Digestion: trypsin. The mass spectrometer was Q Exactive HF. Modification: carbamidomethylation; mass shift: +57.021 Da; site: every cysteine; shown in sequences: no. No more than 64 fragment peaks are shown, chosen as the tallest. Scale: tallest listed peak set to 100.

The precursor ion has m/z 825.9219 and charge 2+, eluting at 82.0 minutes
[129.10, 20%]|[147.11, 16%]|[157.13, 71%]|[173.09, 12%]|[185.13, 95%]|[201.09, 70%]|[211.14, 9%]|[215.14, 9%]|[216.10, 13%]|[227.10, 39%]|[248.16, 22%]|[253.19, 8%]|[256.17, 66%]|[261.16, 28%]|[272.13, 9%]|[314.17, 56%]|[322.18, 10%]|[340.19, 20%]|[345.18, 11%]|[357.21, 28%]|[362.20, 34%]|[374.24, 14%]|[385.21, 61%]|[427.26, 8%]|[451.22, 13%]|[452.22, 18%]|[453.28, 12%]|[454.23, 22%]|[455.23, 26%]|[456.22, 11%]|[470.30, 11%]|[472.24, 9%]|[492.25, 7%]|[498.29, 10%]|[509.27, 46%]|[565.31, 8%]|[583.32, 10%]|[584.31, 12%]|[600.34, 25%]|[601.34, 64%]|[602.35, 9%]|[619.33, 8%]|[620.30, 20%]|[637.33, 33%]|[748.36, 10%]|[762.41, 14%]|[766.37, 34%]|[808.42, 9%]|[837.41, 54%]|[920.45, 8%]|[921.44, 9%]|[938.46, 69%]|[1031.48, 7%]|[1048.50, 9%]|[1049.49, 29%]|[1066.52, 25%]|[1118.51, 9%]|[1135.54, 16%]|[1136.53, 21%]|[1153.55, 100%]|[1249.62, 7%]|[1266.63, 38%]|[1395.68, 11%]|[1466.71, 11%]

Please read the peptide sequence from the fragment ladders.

With a charge of 2+, the precursor at m/z 825.9219 amounts to 1649.829 Da as a neutral molecule.

y series, C-terminal end first, starting from the mass of water plus a proton (19.018):
y1 147.11: +128.09 = K
y2 248.16: +101.05 = T
y3 362.20: +114.04 = N
y4 509.27: +147.07 = F
y5 637.33: +128.06 = Q
y6 766.37: +129.04 = E
y7 837.41: +71.04 = A
y8 938.46: +101.05 = T
y9 1066.52: +128.06 = Q
y10 1153.55: +87.03 = S
y11 1266.63: +113.08 = L/I
y12 1395.68: +129.05 = E
y13 1466.71: +71.03 = A
Subtract the last y ion from the whole peptide (MH+): 184.13 = a gap that fits A + L/I (order open)

Reading the b ions from the N-terminus, with a proton (1.007) as the start:
b2 185.13: +184.12 = a gap that fits A + L/I (order open)
b3 256.17: +71.04 = A
b4 385.21: +129.04 = E
b5 498.29: +113.08 = L/I

Putting the steps together: [184.12 Da]AELSQTAEQFNTK. This is not a full sequence. Mass does not tell L from I, so L stands for either.

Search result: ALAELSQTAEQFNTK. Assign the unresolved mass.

184.12 Da is AL, whose residues add up to 184.121.
Peptide mass: 1649.826 Da (calculated).

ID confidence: 0.99
Peak identities:
m/z 1153.55: y10
m/z 185.13: b2
m/z 157.13: a2
m/z 201.09: int(AE)
m/z 938.46: y8
m/z 256.17: b3
m/z 385.21: b4
m/z 314.17: int(LAE)
m/z 837.41: y7
m/z 509.27: y4
m/z 1266.63: y11
m/z 766.37: y6
m/z 362.20: y3
m/z 637.33: y5
m/z 1049.49: y9-NH3
m/z 357.21: a4
m/z 1066.52: y9
m/z 248.16: y2
m/z 1136.53: y10-NH3
m/z 129.10: y1-H2O
m/z 620.30: y5-NH3
m/z 1135.54: y10-H2O
m/z 147.11: y1
m/z 216.10: int(SQ)
m/z 173.09: int(TA)
m/z 470.30: a5
m/z 1395.68: y12
m/z 1466.71: y13
m/z 345.18: y3-NH3
m/z 498.29: b5
m/z 748.36: y6-H2O
m/z 1048.50: y9-H2O
m/z 921.44: y8-NH3
m/z 920.45: y8-H2O
m/z 492.25: y4-NH3